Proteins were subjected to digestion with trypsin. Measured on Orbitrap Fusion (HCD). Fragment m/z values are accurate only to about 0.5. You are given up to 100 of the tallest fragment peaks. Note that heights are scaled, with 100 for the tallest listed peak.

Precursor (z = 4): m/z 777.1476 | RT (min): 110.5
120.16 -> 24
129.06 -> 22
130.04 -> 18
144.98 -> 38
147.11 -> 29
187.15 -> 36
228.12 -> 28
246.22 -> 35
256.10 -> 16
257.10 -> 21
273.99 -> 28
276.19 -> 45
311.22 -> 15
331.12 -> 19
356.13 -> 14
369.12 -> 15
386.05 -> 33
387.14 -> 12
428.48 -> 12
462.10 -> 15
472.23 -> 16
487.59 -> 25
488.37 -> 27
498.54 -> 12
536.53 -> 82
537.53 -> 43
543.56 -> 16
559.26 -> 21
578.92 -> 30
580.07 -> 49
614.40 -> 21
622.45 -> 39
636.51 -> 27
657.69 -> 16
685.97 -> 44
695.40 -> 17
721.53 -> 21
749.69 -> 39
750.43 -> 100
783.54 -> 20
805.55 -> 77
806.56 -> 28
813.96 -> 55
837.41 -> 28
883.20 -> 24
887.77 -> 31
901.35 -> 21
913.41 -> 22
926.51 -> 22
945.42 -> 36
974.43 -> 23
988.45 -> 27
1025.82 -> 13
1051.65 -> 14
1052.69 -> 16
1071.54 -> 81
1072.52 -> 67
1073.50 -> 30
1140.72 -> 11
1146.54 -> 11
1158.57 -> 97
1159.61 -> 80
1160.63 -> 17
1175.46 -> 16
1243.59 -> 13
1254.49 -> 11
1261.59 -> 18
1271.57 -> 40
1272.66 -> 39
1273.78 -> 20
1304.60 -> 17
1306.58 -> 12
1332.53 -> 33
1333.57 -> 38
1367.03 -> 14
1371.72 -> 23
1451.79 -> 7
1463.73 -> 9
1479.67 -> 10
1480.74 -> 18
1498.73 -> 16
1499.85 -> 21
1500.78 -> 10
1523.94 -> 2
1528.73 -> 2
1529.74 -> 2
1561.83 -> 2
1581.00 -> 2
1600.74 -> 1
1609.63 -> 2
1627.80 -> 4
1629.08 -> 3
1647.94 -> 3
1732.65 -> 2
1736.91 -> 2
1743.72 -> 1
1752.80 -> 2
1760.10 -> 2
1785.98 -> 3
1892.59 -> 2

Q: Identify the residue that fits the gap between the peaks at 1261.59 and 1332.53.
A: The match is alanine (A): gap 70.94, residue mass 71.04.

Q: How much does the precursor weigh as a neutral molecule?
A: It is 3104.561 Da, since (m/z − 1.00728) × 4 gives that value.

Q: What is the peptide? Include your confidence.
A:
* SGEGMGIRLDSASAFQGAVISPHYDSLLVK, probability 0.99

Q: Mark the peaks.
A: imm. F = 120.16, y1-H2O+ = 129.06, b2+ = 144.98, y1+ = 147.11, y2-H2O+ = 228.12, y2+ = 246.22, b3-H2O+ = 256.10, b3+ = 273.99, b4+ = 331.12, b5+ = 462.10, y4+ = 472.23, y9++ = 536.53, y5+ = 559.26, y11++ = 636.51, y12++ = 685.97, y13++ = 721.53, y15++ = 813.96, y7+ = 837.41, y16++ = 887.77, b9+ = 901.35, y8+ = 974.43, y9+ = 1071.54, y9+ isotope = 1072.52, a12+ = 1146.54, y10+ = 1158.57, b13-H2O+ = 1243.59, b13+ = 1261.59, y11+ = 1271.57, y11+ isotope = 1272.66, a14+ = 1304.60, b14+ = 1332.53, b15+ = 1479.67, y14+ = 1498.73

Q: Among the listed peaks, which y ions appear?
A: y1, y2, y4, y5, y7, y8, y9, y10, y11, y12, y13, y14, y15 and y16.

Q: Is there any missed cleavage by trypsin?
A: 1 altogether: after R8.

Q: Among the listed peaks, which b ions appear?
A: b2, b3, b4, b5, b9, b13, b14 and b15.